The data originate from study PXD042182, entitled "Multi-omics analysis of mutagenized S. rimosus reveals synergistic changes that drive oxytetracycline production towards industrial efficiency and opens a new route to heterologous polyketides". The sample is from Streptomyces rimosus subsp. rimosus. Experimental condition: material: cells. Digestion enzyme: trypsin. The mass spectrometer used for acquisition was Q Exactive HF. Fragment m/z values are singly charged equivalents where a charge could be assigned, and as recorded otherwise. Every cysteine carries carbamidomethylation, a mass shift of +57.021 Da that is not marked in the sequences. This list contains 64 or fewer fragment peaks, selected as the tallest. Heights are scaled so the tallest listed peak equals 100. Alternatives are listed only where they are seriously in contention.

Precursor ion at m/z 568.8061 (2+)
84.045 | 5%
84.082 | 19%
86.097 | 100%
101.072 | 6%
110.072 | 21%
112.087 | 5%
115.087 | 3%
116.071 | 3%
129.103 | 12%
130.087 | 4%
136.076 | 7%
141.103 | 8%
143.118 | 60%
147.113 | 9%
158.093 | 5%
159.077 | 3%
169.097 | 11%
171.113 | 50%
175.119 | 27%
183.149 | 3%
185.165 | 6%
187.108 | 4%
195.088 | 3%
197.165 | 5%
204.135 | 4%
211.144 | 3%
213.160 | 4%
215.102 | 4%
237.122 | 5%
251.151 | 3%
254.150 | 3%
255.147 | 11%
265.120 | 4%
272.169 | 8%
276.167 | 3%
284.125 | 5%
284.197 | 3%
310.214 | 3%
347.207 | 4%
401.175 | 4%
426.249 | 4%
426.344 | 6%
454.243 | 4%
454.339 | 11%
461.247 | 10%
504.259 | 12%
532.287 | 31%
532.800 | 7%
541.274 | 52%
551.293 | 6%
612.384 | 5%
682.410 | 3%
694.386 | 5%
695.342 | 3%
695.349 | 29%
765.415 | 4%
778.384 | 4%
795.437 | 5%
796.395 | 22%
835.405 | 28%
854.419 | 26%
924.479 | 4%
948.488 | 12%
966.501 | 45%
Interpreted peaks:
- 175.12: y1 +R
- 276.17: y2 +T
- 347.21: y3 +A
- 461.25: y4 +N
- 532.29: y5 +A
- 695.35: y6 +Y
- 796.40: y7 +T
- 966.50: y9 +IG
- 171.11: b2 +AV
- 284.20: b3 +I
- 158.09: y1-NH3
- 778.38: y7-H2O
- 835.41: y8-H2O
- 948.49: y9-H2O
- 143.12: a2
- 159.08: int GT
- 185.17: int VI-CO
- 213.16: int VI
- 237.12: int TY-CO
- 265.12: int TY
- 86.10: Imm-L/I
- 112.09: Imm-R-NH3
- 136.08: Imm-Y
Candidate peptides:
- AVIGTYANATR (prob. 99%)
Formula: C49H81N15O16
Mass error: -0.8 ppm
Intensity explained: 59%
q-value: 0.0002
Order taken from the database: A1-V2